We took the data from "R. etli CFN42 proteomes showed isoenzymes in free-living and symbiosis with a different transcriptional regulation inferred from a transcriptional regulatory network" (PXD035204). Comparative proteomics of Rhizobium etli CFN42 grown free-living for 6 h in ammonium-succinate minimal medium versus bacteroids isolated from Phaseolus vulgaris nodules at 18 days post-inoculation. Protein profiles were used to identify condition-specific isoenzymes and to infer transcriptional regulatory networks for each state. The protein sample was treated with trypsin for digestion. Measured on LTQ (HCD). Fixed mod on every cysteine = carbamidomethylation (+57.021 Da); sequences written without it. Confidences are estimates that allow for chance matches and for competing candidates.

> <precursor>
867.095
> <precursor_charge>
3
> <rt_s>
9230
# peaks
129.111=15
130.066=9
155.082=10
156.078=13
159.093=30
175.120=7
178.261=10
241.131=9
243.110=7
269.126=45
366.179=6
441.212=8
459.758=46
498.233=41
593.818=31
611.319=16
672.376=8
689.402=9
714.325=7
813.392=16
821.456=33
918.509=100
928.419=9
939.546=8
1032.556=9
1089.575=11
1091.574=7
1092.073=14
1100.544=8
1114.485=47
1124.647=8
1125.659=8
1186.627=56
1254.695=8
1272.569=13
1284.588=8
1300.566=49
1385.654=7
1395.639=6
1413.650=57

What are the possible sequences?
STTWTHVDGEWLPGNPPLIGPTSH (0.99)

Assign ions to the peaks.
155.082 -> internal-PG; 156.078 -> y1; 159.093 -> Imm-W; 243.110 -> y2; 269.126 -> internal-PGN; 366.179 -> internal-PGNP; 441.212 -> y4; 459.758 -> y9^2+; 498.233 -> y5; 593.818 -> y12^2+; 611.319 -> y6; 714.325 -> b6; 813.392 -> b7; 821.456 -> y8; 918.509 -> y9; 928.419 -> b8; 1032.556 -> y10; 1089.575 -> y11; 1114.485 -> b10; 1186.627 -> y12; 1272.569 -> a11; 1300.566 -> b11; 1385.654 -> a12; 1395.639 -> b12-H2O; 1413.650 -> b12

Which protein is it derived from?
Probable branched-chain-amino-acid aminotransferase (ilvE1, Q2KAZ1), residues 9 to 32.

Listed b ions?
b6, b7, b8, b10, b11 and b12.

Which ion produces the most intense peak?
m/z 918.509 is due to y9, that is, the last 9 residues (PPLIGPTSH), charge 1+.

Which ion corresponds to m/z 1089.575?
Peak at m/z 1089.575, assigned y11: the last 11 residues (GNPPLIGPTSH), charge 1+.